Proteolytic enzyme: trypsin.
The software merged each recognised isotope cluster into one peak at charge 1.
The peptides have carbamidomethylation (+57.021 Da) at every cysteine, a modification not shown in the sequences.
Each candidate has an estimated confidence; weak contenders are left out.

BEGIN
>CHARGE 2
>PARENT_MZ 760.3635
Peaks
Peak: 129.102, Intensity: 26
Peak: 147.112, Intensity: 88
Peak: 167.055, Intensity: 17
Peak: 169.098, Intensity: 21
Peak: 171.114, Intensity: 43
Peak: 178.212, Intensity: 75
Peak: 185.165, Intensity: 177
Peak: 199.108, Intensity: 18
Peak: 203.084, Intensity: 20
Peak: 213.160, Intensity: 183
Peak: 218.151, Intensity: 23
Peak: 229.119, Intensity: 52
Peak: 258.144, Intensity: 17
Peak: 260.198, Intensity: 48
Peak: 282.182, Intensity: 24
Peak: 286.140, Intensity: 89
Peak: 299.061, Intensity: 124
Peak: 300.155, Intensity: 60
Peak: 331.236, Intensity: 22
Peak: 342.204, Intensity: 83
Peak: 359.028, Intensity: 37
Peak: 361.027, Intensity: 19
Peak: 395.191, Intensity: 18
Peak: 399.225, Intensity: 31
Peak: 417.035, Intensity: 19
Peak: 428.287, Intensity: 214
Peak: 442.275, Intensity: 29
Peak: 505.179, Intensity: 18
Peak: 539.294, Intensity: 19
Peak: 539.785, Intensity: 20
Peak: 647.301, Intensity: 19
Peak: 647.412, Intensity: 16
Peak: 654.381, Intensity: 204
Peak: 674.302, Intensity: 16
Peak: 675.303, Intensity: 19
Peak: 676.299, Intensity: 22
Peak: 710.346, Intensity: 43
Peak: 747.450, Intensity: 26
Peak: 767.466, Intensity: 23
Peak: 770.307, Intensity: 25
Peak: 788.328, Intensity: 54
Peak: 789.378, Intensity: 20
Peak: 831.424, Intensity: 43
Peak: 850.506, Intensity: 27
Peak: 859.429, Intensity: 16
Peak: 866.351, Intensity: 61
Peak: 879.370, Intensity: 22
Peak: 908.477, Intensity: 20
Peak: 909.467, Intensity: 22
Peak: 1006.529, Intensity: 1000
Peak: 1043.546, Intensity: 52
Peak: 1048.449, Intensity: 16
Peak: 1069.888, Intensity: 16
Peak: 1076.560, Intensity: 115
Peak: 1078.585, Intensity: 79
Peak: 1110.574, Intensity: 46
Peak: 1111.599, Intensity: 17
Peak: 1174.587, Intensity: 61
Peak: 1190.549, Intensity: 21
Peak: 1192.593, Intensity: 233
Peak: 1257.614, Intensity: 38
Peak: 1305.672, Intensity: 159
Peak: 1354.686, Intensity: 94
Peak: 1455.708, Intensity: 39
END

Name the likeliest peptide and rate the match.
TPM(ox)MEM(ox)LPEPAIK
Probability correct: 95%

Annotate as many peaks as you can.
129.102 y1-H2O; 147.112 y1; 171.114 a2; 199.108 b2; 260.198 y2; 331.236 y3; 428.287 y4; 654.381 y6; 767.466 y7; 850.506 y8-CH4SO; 866.351 b7; 1043.546 y9; 1174.587 y10

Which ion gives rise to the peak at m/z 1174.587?
It is y10 at m/z 1174.587: the last 10 residues (MEMLPEPAIK), charge 1+.

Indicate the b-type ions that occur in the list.
b2 and b7.

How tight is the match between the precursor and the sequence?
m/z (calc) = 760.3639; error = -0.5 ppm.

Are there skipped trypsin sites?
None.